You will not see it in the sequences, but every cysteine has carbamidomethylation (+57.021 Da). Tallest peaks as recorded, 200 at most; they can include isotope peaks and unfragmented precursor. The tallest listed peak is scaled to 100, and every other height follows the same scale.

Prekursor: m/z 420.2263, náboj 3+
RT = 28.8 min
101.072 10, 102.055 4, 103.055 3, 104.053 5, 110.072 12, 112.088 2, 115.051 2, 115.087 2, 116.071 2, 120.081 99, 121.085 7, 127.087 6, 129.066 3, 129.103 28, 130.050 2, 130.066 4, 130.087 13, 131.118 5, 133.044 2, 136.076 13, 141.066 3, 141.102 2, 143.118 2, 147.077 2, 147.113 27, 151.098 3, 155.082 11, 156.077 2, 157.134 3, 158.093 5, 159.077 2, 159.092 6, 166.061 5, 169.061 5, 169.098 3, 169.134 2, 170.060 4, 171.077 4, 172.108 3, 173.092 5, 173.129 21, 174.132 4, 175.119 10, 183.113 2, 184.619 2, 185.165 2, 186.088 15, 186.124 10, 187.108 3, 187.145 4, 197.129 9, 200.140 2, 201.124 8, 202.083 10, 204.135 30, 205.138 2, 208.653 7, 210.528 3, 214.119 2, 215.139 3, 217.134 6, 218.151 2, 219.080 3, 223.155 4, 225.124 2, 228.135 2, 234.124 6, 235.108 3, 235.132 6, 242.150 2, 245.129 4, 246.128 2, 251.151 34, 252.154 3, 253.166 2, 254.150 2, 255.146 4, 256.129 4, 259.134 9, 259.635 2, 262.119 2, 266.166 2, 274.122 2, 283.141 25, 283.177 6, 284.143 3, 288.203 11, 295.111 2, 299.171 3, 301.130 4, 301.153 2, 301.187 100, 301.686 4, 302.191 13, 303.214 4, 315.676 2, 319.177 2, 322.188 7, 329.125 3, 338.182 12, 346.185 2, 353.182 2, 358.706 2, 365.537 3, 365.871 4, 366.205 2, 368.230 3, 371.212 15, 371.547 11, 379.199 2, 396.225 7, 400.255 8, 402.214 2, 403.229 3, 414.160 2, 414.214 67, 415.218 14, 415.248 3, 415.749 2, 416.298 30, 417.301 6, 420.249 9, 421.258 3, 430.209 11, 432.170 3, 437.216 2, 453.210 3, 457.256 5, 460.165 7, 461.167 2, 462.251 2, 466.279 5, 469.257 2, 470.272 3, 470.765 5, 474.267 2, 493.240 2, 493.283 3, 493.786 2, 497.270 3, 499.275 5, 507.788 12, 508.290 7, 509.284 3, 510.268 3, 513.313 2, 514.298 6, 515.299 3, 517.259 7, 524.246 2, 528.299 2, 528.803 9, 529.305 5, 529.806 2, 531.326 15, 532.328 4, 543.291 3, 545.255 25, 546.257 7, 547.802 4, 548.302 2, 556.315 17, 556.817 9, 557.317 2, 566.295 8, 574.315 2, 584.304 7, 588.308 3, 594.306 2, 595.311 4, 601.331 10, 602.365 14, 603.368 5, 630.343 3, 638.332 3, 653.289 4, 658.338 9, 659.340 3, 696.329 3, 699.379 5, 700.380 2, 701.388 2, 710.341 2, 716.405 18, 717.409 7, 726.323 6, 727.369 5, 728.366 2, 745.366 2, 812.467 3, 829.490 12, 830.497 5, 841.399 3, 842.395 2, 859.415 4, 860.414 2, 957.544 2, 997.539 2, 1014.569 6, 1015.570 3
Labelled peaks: 147.113 -> y1+ +K | 204.135 -> y2+ +G | 301.187 -> y3+ +P | 151.098 -> y3++ | 400.255 -> y4+ +V | 514.298 -> y5+ +N | 601.331 -> y6+ +S | 251.151 -> b2+ +LH | 414.214 -> b3+ +Y | 545.255 -> b4+ +M | 658.338 -> b5+ +I | 745.366 -> b6+ +S | 859.415 -> b7+ +N | 430.209 -> b7++ | 129.103 -> y1-H2O+ | 130.087 -> y1-NH3+ | 186.124 -> y2-H2O+ | 187.108 -> y2-NH3+ | 283.177 -> y3-H2O+ | 497.270 -> y5-NH3+ | 584.304 -> y6-NH3+ | 841.399 -> b7-H2O+ | 223.155 -> a2+ | 517.259 -> a4+ | 630.343 -> a5+ | 254.150 -> VPG internal | 283.141 -> SNV-H2O internal | 301.153 -> SNV internal | 432.170 -> HYM internal | 104.053 -> imm. M | 110.072 -> imm. H | 136.076 -> imm. Y | 205.138 -> y2+ M+1 | 252.154 -> b2+ M+1 | 284.143 -> SNV-H2O internal M+1 | 302.191 -> y3+ M+1 | 415.218 -> b3+ M+1 | 515.299 -> y5+ M+1 | 546.257 -> b4+ M+1 | 659.340 -> b5+ M+1 | 842.395 -> b7-H2O+ M+1 | 860.414 -> b7+ M+1
ID: LHYMISNVPGK
Estimated confidence: confident, 99%
Molecular formula: C57H91N15O15S | Theoretical neutral mass: 1257.6540 Da | Share of listed intensity explained: 39% | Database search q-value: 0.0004 | Protein match: Uncharacterized protein LOC116291200 (LOC116291200, A0A6P8HNJ6) | Residues: 97-107 | Precursor neutral mass: 1257.657 Da | Residues the ladder does not order: L1-H2
Looks chimeric with: FPGQLNADLRK (3+), giving 245.129 -> b2+ | 303.214 -> y2+ | 416.298 -> y3+ | 531.326 -> y4+ | 543.291 -> b5+ | 602.365 -> y5+ | 716.405 -> y6+ | 829.490 -> y7+ | 957.544 -> y8+ | 1014.569 -> y9+

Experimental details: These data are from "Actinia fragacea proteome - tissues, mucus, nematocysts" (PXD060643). The sample was taken from Actinia fragacea. Digested with trypsin. Data were collected with HCD fragmentation on Q Exactive HF.